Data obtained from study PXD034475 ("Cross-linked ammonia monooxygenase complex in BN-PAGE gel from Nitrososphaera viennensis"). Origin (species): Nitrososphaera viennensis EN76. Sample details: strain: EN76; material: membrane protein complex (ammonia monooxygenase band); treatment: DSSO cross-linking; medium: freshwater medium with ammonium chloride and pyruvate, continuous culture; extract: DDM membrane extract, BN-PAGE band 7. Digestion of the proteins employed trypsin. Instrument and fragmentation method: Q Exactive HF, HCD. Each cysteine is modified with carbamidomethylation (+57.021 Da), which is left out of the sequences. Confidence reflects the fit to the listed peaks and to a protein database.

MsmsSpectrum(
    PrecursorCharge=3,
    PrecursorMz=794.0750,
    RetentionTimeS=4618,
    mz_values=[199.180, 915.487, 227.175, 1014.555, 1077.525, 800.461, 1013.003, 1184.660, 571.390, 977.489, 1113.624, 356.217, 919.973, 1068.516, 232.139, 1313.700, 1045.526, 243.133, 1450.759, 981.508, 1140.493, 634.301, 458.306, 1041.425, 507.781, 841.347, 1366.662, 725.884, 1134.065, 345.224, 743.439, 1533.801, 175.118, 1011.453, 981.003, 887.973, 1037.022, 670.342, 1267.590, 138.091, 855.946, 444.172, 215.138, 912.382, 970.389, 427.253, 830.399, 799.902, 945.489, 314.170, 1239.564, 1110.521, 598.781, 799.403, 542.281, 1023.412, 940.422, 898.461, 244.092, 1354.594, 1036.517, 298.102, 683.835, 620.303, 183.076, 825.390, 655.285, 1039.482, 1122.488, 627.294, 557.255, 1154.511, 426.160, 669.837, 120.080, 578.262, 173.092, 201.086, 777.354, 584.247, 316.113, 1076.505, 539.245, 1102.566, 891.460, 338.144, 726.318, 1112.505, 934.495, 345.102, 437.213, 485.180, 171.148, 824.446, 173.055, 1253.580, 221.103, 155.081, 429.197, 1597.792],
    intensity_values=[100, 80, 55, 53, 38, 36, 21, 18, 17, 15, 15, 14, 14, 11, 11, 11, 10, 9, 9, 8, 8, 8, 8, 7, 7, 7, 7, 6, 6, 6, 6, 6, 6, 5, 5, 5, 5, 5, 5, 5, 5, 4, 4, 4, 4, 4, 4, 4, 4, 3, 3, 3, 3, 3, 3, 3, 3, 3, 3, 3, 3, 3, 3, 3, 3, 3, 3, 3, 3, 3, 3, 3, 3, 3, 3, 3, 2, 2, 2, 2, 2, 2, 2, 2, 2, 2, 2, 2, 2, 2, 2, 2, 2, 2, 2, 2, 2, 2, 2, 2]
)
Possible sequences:
1) LLEADGAIM(ox)HEAVVN(deam)GGDILIGR: 99%
Molecular formula: C102H170N28O35S | Precursor mass error: -3.0 ppm | Matched intensity: 84% | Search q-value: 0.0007 | From protein: DNA-directed RNA polymerase subunit beta (rpoB, A0A060HG39) | Location: 756-778 | Neutral mass: 2379.203 Da
Peak assignments:
173.055  DG internal
173.092  EA-28 internal
175.118  y1
183.076  EA-18 internal
199.180  a2
201.086  EA internal
215.138  LE-28 internal
227.175  b2
232.139  y2
243.133  LE internal
244.092  ADG internal
298.102  EAD-18 internal
314.170  LEA internal
316.113  EAD internal
338.144  HEA internal
345.102  N(deam)GGD internal
345.224  y3
356.217  b3
427.253  b4
429.197  LEAD internal
437.213  HEAV internal
458.306  y4
485.180  M(ox)HEA internal
507.781  y10(2+)
542.281  b5
571.390  y5
598.781  b11(2+)
634.301  b12(2+)
670.342  b7
683.835  b13(2+)
725.884  y14(2+)
743.439  y7
799.403  y15(2+)
799.902  y15(2+) iso1
800.461  y8
855.946  y16(2+)
887.973  y18-64(2+)
891.460  y17(2+)
898.461  y9-17
915.487  y9
919.973  y18(2+)
945.489  y19-64(2+)
977.489  y19(2+)
981.003  y20-64(2+)
981.508  y20-64(2+) iso1
1013.003  y20(2+)
1014.555  y10
1045.526  y21-64(2+)
1068.516  y21-18(2+)
1077.525  y21(2+)
1113.624  y11
1134.065  y22(2+)
1184.660  y12
1267.590  b12
1313.700  y13
1366.662  b13
1450.759  y14
1533.801  y15-64
1597.792  y15